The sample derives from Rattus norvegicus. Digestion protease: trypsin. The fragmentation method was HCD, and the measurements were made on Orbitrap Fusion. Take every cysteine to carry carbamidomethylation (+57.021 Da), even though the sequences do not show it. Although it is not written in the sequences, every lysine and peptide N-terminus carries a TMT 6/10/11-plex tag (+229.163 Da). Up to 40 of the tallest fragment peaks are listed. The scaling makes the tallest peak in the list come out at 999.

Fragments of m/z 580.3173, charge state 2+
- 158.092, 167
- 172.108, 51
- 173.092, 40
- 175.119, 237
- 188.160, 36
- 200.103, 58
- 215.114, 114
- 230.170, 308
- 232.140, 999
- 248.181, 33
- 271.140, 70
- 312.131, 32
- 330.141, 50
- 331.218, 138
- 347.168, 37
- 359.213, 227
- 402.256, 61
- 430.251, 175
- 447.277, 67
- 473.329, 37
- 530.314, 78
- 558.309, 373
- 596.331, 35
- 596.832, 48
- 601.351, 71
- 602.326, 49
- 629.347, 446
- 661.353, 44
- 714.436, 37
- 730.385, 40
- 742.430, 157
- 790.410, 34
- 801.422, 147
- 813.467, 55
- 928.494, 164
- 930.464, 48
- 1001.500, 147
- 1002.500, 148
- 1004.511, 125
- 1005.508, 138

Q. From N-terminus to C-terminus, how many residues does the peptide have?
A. The peptide is 9 residues long.

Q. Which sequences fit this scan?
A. EAQALADGR
Estimated probability: 99%

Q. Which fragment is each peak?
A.
  175.119 y1
  232.140 y2
  347.168 y3
  602.326 y6
  730.385 y7
  801.422 y8
  359.213 b1
  430.251 b2
  558.309 b3
  629.347 b4
  742.430 b5
  813.467 b6
  928.494 b7
  158.092 y1-17
  215.114 y2-17
  330.141 y3-17
  331.218 a1
  402.256 a2
  530.314 a3
  601.351 a4
  714.436 a5
  172.108 int. AQ-28
  200.103 int. AQ
  271.140 int. AQA
  230.170 cleaved tag

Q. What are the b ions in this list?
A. b1, b2, b3, b4, b5, b6 and b7.